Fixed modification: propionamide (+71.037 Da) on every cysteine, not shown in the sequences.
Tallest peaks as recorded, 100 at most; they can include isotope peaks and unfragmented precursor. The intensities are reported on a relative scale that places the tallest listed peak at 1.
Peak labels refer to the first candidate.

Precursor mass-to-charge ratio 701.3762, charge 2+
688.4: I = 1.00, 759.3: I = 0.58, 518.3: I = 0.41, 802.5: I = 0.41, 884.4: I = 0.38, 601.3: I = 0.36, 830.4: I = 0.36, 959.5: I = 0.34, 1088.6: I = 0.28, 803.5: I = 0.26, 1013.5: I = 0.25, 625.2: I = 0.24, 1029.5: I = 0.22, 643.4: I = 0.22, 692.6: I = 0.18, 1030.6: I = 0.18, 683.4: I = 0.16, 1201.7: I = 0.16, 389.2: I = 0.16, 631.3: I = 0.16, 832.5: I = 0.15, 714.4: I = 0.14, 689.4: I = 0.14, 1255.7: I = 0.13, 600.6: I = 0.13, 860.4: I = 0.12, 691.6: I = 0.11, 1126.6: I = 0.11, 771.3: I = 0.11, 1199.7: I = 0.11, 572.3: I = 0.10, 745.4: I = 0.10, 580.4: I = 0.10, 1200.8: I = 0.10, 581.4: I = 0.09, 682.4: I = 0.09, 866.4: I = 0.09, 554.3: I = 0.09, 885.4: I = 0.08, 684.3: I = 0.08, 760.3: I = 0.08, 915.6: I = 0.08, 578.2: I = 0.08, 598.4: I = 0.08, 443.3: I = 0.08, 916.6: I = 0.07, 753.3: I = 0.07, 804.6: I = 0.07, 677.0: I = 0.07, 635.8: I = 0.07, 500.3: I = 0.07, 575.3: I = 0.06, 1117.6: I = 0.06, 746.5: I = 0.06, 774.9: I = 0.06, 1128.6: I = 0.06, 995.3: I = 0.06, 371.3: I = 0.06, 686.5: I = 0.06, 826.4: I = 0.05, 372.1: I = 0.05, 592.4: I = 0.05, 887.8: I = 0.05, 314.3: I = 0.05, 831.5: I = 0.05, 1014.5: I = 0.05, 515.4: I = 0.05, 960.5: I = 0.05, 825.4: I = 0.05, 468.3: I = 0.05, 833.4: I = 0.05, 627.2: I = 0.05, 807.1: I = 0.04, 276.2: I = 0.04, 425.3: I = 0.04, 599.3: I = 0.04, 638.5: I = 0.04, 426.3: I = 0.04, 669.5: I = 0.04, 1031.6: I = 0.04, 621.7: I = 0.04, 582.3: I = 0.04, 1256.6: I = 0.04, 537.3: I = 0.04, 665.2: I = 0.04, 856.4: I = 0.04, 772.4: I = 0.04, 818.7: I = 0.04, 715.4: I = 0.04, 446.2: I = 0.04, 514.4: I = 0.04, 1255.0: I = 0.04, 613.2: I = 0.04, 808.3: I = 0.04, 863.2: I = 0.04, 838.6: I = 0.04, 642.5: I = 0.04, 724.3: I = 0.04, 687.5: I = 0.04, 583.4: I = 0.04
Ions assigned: y2 at 276.2, b3 at 314.3, y3 at 389.2, b4-H2O at 425.3, b4 at 443.3, y4-H2O at 500.3, y4 at 518.3, b5-H2O at 554.3, b5 at 572.3, y11 2+ at 601.3, y5 at 631.3, b6 at 643.4, y6 at 688.4, y6 isotope at 689.4, prec-H2O 2+ at 692.6, b7 at 714.4, b7 isotope at 715.4, b8-H2O at 753.3, y7 at 759.3, y7 isotope at 760.3, b8 at 771.3, b8 isotope at 772.4, y8 at 830.4, y8 isotope at 831.5, b9-H2O at 866.4, b9 at 884.4, b9 isotope at 885.4, y9 at 959.5, y9 isotope at 960.5, b10 at 1013.5, b10 isotope at 1014.5, y10 at 1088.6, b11 at 1126.6, y11 at 1201.7, b12 at 1255.7, b12 isotope at 1256.6
Best hit: SLLEEAAGLEIEK, 99%
Calculated monoisotopic mass: 1400.7399 Da; Error: -1.4 ppm; Explained intensity: 57%; Measured neutral mass: 1400.738 Da

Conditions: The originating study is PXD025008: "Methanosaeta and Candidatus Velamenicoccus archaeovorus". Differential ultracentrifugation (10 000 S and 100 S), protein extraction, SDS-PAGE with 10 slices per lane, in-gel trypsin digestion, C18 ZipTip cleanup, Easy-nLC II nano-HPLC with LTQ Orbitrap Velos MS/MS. The protease here was trypsin. Spectra were recorded on LTQ Orbitrap Velos using CID fragmentation. Fragments were measured at unit resolution, so match them within 0.5 m/z.